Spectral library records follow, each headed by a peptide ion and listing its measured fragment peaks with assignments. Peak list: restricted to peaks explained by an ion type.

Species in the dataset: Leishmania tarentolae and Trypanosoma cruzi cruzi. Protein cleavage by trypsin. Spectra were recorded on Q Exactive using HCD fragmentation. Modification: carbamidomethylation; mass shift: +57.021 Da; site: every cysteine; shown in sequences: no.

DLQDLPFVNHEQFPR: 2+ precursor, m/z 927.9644
pic 1270.637 intensité 1000 y10
pic 1253.608 intensité 83 y10-NH3
pic 676.341 intensité 111 y5
pic 585.288 intensité 81 b5
pic 547.294 intensité 93 y4
pic 472.204 intensité 567 b4
pic 357.176 intensité 219 b3
pic 272.172 intensité 203 y2
pic 244.093 intensité 653 int QD
pic 229.119 intensité 174 b2
pic 211.145 intensité 86 int LP
pic 201.123 intensité 376 a2
pic 183.150 intensité 61 int LP-CO
pic 175.119 intensité 67 y1
Confidence: 0.99

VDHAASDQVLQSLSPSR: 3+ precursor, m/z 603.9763
pic 1036.508 intensité 116 b10
pic 923.422 intensité 642 b9
pic 895.427 intensité 79 a9
pic 887.495 intensité 349 y8
pic 824.353 intensité 905 b8
pic 774.411 intensité 892 y7
pic 757.386 intensité 234 y7-NH3
pic 756.402 intensité 121 y7-H2O
pic 696.295 intensité 204 b7
pic 646.352 intensité 1000 y6
pic 559.320 intensité 357 y5
pic 494.236 intensité 181 b5
pic 446.235 intensité 630 y4
pic 423.199 intensité 142 b4
pic 412.680 intensité 105 b8++
pic 359.204 intensité 325 y3
pic 352.161 intensité 99 b3
pic 342.176 intensité 143 y3-NH3
pic 242.150 intensité 171 int LQ
pic 175.119 intensité 119 y1
Confidence: 0.99

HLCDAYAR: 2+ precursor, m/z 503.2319
pic 868.396 intensité 182 y7
pic 755.315 intensité 319 y6
pic 595.284 intensité 66 y5
pic 480.258 intensité 139 y4
pic 251.150 intensité 287 b2
pic 223.156 intensité 439 a2
pic 175.119 intensité 152 y1
pic 136.076 intensité 35 imm(Y)
pic 110.072 intensité 1000 imm(H)
pic 86.097 intensité 46 imm(L/I)
Confidence: 0.99

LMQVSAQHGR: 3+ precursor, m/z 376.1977
pic 754.398 intensité 149 y7
pic 655.328 intensité 512 y6
pic 568.298 intensité 96 y5
pic 497.257 intensité 135 y4
pic 480.231 intensité 41 y4-NH3
pic 433.221 intensité 37 y8-NH3++
pic 369.201 intensité 212 y3
pic 352.172 intensité 34 y3-NH3
pic 260.107 intensité 206 int MQ
pic 245.133 intensité 38 b2
pic 232.141 intensité 156 y2
pic 228.135 intensité 55 int QV
pic 217.137 intensité 468 a2
pic 200.140 intensité 247 int QV-CO
pic 175.119 intensité 136 y1
pic 112.087 intensité 38 imm(R-NH3)
pic 110.072 intensité 224 imm(H)
pic 104.053 intensité 362 imm(M)
pic 101.072 intensité 252 imm(Q)
pic 86.097 intensité 1000 imm(L/I)
pic 84.045 intensité 206 imm(Q-NH3)
Confidence: 0.99

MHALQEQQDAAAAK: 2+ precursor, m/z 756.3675
pic 1243.633 intensité 288 y12
pic 1172.592 intensité 155 y11
pic 1081.481 intensité 43 b9
pic 1059.507 intensité 132 y10
pic 1042.487 intensité 86 y10-NH3
pic 931.447 intensité 127 y9
pic 838.385 intensité 39 b7
pic 802.408 intensité 65 y8
pic 785.374 intensité 36 y8-NH3
pic 710.335 intensité 46 b6
pic 674.343 intensité 36 y7
pic 581.287 intensité 70 b5
pic 546.291 intensité 55 y6
pic 453.228 intensité 103 b4
pic 431.261 intensité 137 y5
pic 425.234 intensité 44 a4
pic 360.224 intensité 78 y4
pic 340.144 intensité 607 b3
pic 322.134 intensité 33 b3-H2O
pic 289.187 intensité 144 y3
pic 269.107 intensité 1000 b2
pic 258.109 intensité 37 int QE
pic 241.112 intensité 149 a2
pic 218.150 intensité 181 y2
pic 209.103 intensité 89 int HA
pic 147.113 intensité 181 y1
pic 130.086 intensité 105 y1-NH3
pic 129.103 intensité 128 y1-H2O
pic 110.072 intensité 154 imm(H)
pic 104.053 intensité 29 imm(M)
Confidence: 0.99